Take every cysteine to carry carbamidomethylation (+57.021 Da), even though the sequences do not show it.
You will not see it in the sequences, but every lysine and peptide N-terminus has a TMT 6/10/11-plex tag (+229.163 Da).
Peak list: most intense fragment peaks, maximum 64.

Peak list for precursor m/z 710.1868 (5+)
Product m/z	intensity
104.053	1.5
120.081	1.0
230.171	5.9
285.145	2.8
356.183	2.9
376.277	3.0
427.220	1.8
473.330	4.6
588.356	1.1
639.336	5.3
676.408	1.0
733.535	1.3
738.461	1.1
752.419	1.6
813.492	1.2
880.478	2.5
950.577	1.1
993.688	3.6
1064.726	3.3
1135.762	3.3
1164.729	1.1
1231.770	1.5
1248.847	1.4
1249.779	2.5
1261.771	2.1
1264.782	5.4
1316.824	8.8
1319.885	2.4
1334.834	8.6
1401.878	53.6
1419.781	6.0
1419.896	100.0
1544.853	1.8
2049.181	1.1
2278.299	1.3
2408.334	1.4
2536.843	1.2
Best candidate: FFDLQMQMLDKFPMEGGQKDPK - 90%
Modified residues: only the fixed ones
Molecular formula: C150[13C]16H260N32[15N]4O42S3
Calculated monoisotopic mass: 3545.8896 Da
Error: +2.3 ppm
Backbone bonds with an ion: 9 of 21
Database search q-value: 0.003
From protein: SH3 and PX domain-containing protein 2B (SH3PXD2B, A1X283)
Taxon: Homo sapiens
Observed mass: 3545.898 Da
Residues the ladder does not order: F1-D3, M6-Q7, M8-D10, K11-F12, P13-K19
Peaks accounted for: cleaved tag 230.171, b3 639.336, y2 473.330, y1 376.277, b5 880.478, y10 1544.853, b4 752.419, imm. M 104.053, y15 2408.334, y3 588.356, y12 2049.181, imm. F 120.081

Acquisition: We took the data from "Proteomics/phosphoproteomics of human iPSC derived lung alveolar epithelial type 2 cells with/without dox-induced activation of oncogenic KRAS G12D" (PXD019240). The material is from Homo sapiens. The sample: strain: iPSC line with NKX2-1 GFP and SFTPC tdTomato reporters; material: iPSC-derived alveolar epithelial type 2 cells; genotype: doxycycline-inducible KRAS G12D in AAVS1; extract: whole proteome; tmt mix: doxycycline vs vehicle. Digestion enzyme: trypsin. The spectra were recorded on Q Exactive HF-X. Fragment m/z values are singly charged equivalents where a charge could be assigned, and as recorded otherwise.